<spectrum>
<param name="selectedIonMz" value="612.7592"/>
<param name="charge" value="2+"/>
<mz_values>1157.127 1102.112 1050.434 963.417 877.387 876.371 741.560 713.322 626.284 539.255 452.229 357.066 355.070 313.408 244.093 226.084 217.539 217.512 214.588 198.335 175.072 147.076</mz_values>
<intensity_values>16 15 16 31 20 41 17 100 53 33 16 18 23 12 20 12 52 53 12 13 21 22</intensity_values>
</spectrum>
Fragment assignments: 147.076 a2 | 175.072 b2 | 244.093 b3-H2O | 963.417 y7 | 1050.434 y8
Shortlist:
  SSSQSWEEER: 0.60
  other: 0.40
Observed mass: 1223.504 Da

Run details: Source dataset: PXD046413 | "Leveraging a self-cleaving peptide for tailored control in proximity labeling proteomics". The sample was obtained from Homo sapiens. Proteins were subjected to digestion with trypsin. Recorded on Q Exactive HF. Fragment m/z values are singly charged equivalents where a charge could be assigned, and as recorded otherwise.